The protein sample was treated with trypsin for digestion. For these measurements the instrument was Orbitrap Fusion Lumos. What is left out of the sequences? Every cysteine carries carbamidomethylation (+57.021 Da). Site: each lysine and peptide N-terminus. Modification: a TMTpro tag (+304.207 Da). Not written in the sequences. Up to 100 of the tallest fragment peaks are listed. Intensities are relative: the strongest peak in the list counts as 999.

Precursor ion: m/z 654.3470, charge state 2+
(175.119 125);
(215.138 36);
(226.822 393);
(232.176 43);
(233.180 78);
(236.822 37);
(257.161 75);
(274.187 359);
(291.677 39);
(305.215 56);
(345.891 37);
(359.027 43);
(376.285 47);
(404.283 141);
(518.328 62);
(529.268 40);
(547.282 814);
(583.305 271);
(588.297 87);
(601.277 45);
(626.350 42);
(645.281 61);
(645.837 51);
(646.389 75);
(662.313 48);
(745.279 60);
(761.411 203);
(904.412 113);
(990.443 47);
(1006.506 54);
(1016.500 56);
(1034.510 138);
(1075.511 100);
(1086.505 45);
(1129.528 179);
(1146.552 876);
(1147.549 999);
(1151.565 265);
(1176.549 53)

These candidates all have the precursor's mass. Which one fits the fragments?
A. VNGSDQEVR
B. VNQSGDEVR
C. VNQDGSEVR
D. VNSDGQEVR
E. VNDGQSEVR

C
Matched b and y ions by option: 6 for A, 8 for B, 10 for C, 6 for D and 6 for E.

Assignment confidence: near certain
Explained peaks:
y1	175.119
y2-NH3	257.161
y2	274.187
intact tag	305.215
a1	376.285
b1	404.283
b2	518.328
y5-H2O	529.268
y5	547.282
y6-NH3	645.281
prec-NH3^2	645.837
b3	646.389
y6	662.313
b4	761.411
y8	904.412
a7	1006.506
b7-H2O	1016.500
b7	1034.510